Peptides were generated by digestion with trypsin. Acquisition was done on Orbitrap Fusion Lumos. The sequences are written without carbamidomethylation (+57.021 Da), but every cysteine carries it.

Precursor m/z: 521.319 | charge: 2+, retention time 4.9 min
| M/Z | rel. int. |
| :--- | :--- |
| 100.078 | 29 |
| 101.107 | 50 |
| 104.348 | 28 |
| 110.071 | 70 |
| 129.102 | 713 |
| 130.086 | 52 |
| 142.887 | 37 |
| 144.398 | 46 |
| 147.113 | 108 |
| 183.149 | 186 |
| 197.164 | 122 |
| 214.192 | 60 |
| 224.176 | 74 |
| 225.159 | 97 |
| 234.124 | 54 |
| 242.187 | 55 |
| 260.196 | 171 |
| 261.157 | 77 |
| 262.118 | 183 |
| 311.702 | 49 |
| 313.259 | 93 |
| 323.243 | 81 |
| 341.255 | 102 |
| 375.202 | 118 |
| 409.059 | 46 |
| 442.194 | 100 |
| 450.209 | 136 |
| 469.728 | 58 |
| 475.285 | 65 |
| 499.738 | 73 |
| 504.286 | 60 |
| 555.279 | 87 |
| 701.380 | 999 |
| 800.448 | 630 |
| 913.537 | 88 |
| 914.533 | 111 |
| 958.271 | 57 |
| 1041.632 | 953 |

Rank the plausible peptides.
KIVPETNLK (99%)

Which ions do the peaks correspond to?
701.380	y6
1041.632	precursor
129.102	y1-H2O
800.448	y7
260.196	y2
147.113	y1
341.255	b3
442.194	PETN internal
225.159	b2-NH3
313.259	a3
913.537	y8
555.279	PETNL internal
323.243	b3-H2O
224.176	b2-H2O
475.285	y4
214.192	a2
242.187	b2
130.086	y1-NH3
101.107	a1

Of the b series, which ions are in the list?
b2 and b3.

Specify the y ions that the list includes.
y1, y2, y4, y6, y7 and y8.

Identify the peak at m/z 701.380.
The ion observed at m/z 701.380 is y6. It represents the last 6 residues (PETNLK), charge 1+.

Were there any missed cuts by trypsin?
Uncut after K1; total 1.